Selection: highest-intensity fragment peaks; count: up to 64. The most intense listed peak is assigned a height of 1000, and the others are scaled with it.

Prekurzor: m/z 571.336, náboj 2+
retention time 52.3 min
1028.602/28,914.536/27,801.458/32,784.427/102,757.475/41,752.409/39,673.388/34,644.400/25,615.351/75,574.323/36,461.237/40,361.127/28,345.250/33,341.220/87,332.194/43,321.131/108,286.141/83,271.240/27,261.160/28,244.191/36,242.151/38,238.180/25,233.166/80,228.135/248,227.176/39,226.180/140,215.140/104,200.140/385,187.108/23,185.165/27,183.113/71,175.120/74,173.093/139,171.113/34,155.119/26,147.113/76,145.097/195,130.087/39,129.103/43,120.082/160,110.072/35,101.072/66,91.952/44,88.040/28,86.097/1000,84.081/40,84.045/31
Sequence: NLLQVIENAK - 0.99
Mods: none; Formula: C50H88N14O16; Monoisotopic mass: 1140.6503 Da; Cleavages seen: 7 of 9; Protein's organism: Dictyostelium discoideum; Observed mass: 1140.657 Da; Order not fixed by the main ion series: N1-L2, N8-A9
Explained peaks: imm(L/I) at 86.097 | a2 at 200.140 | b2 at 228.135 | y7-NH3 at 784.427 | b3 at 341.220 | y1 at 147.113 | imm(Q) at 101.072 | y3 at 332.194 | y1-H2O at 129.103 | imm(K-NH3) at 84.081 | y4 at 461.237 | y1-NH3 at 130.087 | internal-LL at 227.176 | internal-LQ at 242.151 | y5 at 574.323 | y6 at 673.388 | y7 at 801.458 | imm(E-H2O) at 84.045 | y8 at 914.536
Probably mixed in: IGDVLEAVVVK (2+), giving b2 at 171.113 | b3 at 286.141 | y3 at 345.250 | y6 at 644.400 | y10 at 1028.602

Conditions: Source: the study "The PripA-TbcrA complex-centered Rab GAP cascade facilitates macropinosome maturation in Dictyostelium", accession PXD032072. The sample was prepared from Dictyostelium discoideum. Protease used: trypsin. Mass spectrometer Q Exactive, fragmentation HCD.